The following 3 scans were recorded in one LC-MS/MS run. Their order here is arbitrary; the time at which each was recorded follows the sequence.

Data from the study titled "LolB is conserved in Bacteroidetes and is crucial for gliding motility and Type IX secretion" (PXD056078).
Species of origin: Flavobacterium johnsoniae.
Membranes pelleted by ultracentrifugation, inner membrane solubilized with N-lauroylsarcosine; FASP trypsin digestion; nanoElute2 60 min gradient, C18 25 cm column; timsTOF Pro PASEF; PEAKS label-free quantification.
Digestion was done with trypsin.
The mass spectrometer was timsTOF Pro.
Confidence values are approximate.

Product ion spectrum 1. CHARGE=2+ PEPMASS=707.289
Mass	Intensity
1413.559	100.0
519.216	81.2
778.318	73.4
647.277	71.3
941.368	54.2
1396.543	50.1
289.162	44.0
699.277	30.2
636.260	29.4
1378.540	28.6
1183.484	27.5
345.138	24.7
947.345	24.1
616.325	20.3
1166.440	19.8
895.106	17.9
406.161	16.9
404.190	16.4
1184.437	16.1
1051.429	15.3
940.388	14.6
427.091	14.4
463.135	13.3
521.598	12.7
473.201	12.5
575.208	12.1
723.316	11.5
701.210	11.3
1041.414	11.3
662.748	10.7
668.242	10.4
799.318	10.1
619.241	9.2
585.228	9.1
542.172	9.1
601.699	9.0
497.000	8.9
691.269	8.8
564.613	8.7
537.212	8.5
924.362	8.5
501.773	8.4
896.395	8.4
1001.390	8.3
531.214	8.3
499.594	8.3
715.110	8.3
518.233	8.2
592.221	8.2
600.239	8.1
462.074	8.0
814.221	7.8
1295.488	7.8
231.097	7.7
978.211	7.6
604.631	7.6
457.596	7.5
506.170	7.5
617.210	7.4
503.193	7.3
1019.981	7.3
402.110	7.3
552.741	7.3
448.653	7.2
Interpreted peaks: 289.162 y2 +NR, 404.190 y3 +N(deam), 519.216 y4 +D, 647.277 y5 +Q, 778.318 y6 +M, 941.368 y7 +Y, 1183.484 y9 +NQ, 231.097 b2 +TE, 345.138 b3 +N, 473.201 b4 +Q, 636.260 b5 +Y, 924.362 y7-NH3, 1051.429 y8-H2O, 1166.440 y9-NH3, 1295.488 y10-NH3, 619.241 b5-NH3, 537.212 internal NQYM
Top candidate: TENQYMQDN(deam)NR
ID confidence: 0.95
Recorded at 12.7 min

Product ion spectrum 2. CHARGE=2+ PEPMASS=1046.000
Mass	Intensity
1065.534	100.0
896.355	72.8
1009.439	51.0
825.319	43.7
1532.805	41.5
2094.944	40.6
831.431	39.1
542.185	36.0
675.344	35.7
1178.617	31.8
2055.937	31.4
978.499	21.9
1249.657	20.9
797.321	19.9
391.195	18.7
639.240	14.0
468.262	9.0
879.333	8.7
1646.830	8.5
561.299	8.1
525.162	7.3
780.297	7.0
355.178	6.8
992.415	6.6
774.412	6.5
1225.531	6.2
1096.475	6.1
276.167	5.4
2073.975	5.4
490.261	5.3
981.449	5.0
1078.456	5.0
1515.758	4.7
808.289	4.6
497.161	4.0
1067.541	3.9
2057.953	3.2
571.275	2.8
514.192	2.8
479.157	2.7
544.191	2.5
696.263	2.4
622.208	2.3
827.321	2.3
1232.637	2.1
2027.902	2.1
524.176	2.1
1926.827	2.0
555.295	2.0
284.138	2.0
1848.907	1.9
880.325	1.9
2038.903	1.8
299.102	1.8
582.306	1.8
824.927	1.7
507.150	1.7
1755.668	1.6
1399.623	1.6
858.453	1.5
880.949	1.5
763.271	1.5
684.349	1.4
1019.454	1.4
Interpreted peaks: 276.167 y2 +TR, 391.195 y3 +D, 490.261 y4 +V, 561.299 y5 +A, 675.344 y6 +N, 774.412 y7 +V, 831.431 y8 +G, 978.499 y9 +F, 1065.534 y10 +S, 1178.617 y11 +I, 1249.657 y12 +A, 1646.830 y15 +NPW, 880.949 y16 2+ +N, 1232.637 y12-NH3, 1515.758 y14-NH3, 542.185 b5-NH3, 639.240 b6-NH3, 825.319 b7-NH3, 896.355 b8-NH3, 1009.439 b9-NH3, 1096.475 b10-NH3, 1399.623 b13-NH3, 284.138 internal PW, 355.178 internal PWA, 468.262 internal PWAI, 555.295 internal PWAIS
Top candidate: QDSNNPWAISFGVNAVDTR
ID confidence: 0.99
Recorded at 53.0 min

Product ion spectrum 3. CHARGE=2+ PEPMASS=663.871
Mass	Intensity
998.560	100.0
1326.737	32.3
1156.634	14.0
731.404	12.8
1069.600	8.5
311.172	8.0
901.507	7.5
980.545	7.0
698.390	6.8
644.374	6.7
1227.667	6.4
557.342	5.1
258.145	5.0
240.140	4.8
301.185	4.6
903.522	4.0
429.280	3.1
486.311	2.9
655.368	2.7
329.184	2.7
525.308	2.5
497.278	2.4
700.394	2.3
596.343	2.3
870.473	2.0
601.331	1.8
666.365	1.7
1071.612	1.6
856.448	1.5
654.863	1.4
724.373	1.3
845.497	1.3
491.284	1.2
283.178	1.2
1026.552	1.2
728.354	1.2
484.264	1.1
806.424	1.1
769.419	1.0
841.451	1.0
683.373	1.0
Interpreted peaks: 301.185 y3 +PGK, 429.280 y4 +K, 486.311 y5 +G, 557.342 y6 +A, 644.374 y7 +S, 731.404 y8 +S, 901.507 y10 +GL, 998.560 y11 +P, 1069.600 y12 +A, 1156.634 y13 +S, 1227.667 y14 +A, 258.145 b3 +VAS, 329.184 b4 +A, 596.343 b7 +PGL, 683.373 b8 +S, 841.451 b10 +SA, 1026.552 b12 +GK, 283.178 y3-H2O, 980.545 y11-H2O, 311.172 b4-H2O, 654.863 p-H2O 2+, 655.368 p-NH3 2+, 1326.737 p
Top candidate: VASAPGLSSAGKPGK
ID confidence: 0.99
Recorded at 15.3 min